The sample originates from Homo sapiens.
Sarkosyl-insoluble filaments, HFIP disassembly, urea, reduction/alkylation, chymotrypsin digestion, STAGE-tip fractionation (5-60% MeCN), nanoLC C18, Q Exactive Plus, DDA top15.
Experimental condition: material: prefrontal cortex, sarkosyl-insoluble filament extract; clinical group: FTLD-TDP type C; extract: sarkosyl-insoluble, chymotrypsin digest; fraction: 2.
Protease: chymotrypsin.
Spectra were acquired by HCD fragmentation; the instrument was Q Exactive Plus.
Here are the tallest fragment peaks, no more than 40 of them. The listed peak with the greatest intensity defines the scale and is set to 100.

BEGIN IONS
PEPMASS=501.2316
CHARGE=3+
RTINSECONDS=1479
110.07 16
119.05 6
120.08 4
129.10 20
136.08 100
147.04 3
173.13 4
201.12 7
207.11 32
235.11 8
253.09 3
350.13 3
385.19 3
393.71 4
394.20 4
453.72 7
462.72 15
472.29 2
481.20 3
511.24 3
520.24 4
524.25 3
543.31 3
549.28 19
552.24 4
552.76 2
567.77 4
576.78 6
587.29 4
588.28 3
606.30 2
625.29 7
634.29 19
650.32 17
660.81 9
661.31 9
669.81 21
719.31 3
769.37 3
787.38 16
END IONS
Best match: YADIDHHTPRNY [high, 99%]
PTMs: none
Precursor mass error: -1.1 ppm
Matched intensity: 82%
Cleavages seen: 9 of 11
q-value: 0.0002
Protein match: Protein piccolo (PCLO, Q9Y6V0)
Precursor neutral mass: 1500.673 Da
Stretches of unproven order: P9-N11
Ions assigned: 549.28 is y4; 650.32 is y5; 787.38 is y6; 394.20 is y6++; 462.72 is y7++; 520.24 is y8++; 576.78 is y9++; 634.29 is y10++; 669.81 is y11++; 235.11 is b2; 350.13 is b3; 660.81 is b11++; 769.37 is y6-H2O; 385.19 is y6-H2O++; 453.72 is y7-H2O++; 511.24 is y8-H2O++; 567.77 is y9-H2O++; 625.29 is y10-H2O++; 207.11 is a2; 253.09 is internal DH; 481.20 is internal DIDH; 110.07 is imm H; 136.08 is imm Y; 661.31 is b11++ isotope